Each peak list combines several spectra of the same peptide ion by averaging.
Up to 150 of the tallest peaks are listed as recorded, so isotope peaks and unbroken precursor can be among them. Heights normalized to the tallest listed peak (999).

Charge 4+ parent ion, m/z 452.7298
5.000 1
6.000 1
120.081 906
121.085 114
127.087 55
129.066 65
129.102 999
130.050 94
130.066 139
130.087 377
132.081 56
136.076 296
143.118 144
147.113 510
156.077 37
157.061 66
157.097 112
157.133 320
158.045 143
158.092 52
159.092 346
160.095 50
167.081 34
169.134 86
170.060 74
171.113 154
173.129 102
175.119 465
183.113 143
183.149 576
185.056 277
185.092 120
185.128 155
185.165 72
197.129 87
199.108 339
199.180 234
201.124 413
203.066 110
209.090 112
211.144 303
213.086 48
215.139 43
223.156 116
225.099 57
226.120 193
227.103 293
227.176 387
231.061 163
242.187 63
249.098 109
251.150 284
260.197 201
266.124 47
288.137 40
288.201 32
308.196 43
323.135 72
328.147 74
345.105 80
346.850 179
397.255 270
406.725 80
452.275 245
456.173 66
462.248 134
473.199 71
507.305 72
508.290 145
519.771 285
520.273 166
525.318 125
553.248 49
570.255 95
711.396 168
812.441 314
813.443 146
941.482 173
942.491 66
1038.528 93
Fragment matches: y1-H2O+ 129.102; y1+ 147.113; y1-NH3+ 130.087; W immonium 159.092; y6+ 812.441; y8++ 519.771; y3+ 397.255; y2+ 260.197; y8+++ 346.850; y7+ 941.482; y5+ 711.396; y8++ 13C 520.273; b2+ 231.061; y6+ 13C 813.443; y4-NH3+ 508.290; y4+ 525.318; a2+ 203.066; b5+ 570.255; y8+ 1038.528; b3+ 345.105; y6++ 406.725; int. PET 328.147; y4-H2O+ 507.305; b4+ 473.199; b4-NH3+ 456.173; y7+ 13C 942.491; y2-H2O+ 242.187; W immonium 13C 160.095; int. TWQH 553.248
First choice: N[Deamidated]DNKPLSPETWQHLK (very likely) / NDN[Deamidated]KPLSPETWQHLK (long shot)
Too few site-determining ions to place the modification firmly.
Mods: deamidation on N1
Formula: C80H122N22O26
Matched intensity: 39%
Protein: Phosphoenolpyruvate carboxykinase (ATP) (pckA, P22259)
Position in protein: 92-106
Species: Escherichia coli
Order not shown by the fragments: N1-D2, L6-S7

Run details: Derived from Escherichia coli. Precursor fragmentation: HCD.